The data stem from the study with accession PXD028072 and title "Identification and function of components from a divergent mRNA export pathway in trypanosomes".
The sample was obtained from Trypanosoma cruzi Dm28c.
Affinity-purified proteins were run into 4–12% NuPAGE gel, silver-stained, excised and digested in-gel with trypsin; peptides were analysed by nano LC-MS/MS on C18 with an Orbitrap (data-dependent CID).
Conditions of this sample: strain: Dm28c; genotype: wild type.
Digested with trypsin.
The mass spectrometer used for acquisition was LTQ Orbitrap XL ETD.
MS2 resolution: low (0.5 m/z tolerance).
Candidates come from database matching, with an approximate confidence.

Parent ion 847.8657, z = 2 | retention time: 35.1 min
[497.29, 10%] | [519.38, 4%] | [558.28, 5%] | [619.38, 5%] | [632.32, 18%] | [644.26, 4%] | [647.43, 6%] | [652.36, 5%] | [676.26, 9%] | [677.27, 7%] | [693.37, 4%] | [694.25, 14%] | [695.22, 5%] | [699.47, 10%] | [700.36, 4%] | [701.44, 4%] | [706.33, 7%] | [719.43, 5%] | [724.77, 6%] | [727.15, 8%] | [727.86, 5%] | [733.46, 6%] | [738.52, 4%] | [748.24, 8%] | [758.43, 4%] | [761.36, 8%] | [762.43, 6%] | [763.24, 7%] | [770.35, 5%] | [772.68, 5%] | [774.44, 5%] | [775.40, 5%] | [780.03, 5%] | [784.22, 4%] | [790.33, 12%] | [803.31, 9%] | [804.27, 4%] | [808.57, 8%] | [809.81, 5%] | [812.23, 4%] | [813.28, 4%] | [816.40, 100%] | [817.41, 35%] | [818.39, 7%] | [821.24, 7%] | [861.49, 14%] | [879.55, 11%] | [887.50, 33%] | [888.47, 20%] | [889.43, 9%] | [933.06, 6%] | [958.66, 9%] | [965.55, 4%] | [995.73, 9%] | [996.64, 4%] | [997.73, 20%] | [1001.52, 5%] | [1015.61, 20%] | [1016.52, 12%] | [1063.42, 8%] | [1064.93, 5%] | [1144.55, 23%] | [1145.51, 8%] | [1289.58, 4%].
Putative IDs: {"FGC(cam)SVEGAAPSPEC(cam)AR": "very strong"}
Modified residues: carbamidomethylation on C3 and carbamidomethylation on C14 | Molecular formula: C69H107N21O25S2 | Calculated mass: 1693.7188 Da | Matched intensity: 54% | Precursor neutral mass: 1693.717 Da | Order not fixed by the main ion series: F1-V5, P10-S11, P12-E13, C14-R16
Peak annotations: 632.32 y5, 652.36 a6, 701.44 y6-H2O, 790.33 b8-H2O, 808.57 b8, 816.40 y7, 817.41 y7 iso1, 861.49 b9-H2O, 879.55 b9, 887.50 y8, 888.47 y8 iso1, 958.66 y9, 1015.61 y10, 1016.52 y10 iso1, 1063.42 b11, 1144.55 y11, 1145.51 y11 iso1, 1289.58 b13